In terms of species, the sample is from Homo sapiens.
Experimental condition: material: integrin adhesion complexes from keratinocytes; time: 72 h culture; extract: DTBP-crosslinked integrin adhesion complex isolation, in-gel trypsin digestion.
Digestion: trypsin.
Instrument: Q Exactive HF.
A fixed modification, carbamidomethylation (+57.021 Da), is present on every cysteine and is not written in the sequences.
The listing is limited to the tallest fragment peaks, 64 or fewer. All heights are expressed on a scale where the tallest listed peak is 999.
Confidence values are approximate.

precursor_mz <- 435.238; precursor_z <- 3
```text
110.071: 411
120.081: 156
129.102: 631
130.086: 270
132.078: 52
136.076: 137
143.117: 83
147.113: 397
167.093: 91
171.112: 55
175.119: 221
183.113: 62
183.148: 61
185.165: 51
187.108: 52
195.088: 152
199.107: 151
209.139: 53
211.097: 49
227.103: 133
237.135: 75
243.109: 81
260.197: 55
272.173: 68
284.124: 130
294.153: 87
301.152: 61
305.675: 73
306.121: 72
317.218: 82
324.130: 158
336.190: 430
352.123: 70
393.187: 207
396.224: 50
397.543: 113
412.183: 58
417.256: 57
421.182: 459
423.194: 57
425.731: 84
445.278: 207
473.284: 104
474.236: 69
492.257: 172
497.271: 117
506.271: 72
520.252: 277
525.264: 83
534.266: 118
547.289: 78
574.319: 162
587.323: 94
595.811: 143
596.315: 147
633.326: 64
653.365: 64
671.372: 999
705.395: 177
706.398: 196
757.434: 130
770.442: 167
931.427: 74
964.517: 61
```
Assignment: LPEGHVPEGAGLK
Match confidence: 99%
Other candidates: none close
Modified residues: none
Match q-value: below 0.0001
Peak assignments:
```text
110.071: 411 "H immonium"
120.081: 156 "?"
129.102: 631 "y1-H2O"
130.086: 270 "y1-NH3"
132.078: 52 "?"
136.076: 137 "?"
143.117: 83 "?"
147.113: 397 "y1"
167.093: 91 "?"
171.112: 55 "?"
175.119: 221 "?"
183.113: 62 "?"
183.148: 61 "a2"
185.165: 51 "?"
187.108: 52 "?"
195.088: 152 "?"
199.107: 151 "?"
209.139: 53 "?"
211.097: 49 "?"
227.103: 133 "?"
237.135: 75 "?"
243.109: 81 "?"
260.197: 55 "y2"
272.173: 68 "?"
284.124: 130 "int(PEG)"
294.153: 87 "?"
301.152: 61 "?"
305.675: 73 "?"
306.121: 72 "int(EGH-H2O)"
317.218: 82 "y3"
324.130: 158 "int(EGH)"
336.190: 430 "y7^2+"
352.123: 70 "?"
393.187: 207 "?"
396.224: 50 "?"
397.543: 113 "y12^3+"
412.183: 58 "int(PEGAG)"
417.256: 57 "?"
421.182: 459 "int(PEGH)"
423.194: 57 "?"
425.731: 84 "?"
445.278: 207 "y5"
473.284: 104 "?"
474.236: 69 "?"
492.257: 172 "?"
497.271: 117 "?"
506.271: 72 "a5"
520.252: 277 "int(PEGHV)"
525.264: 83 "int(PEGAGL)"
534.266: 118 "b5"
547.289: 78 "y11^2+"
574.319: 162 "y6"
587.323: 94 "?"
595.811: 143 "y12^2+"
596.315: 147 "y12^2+ isotope"
633.326: 64 "?"
653.365: 64 "y7-H2O"
671.372: 999 "y7"
705.395: 177 "?"
706.398: 196 "?"
757.434: 130 "?"
770.442: 167 "y8"
931.427: 74 "?"
964.517: 61 "y10"
```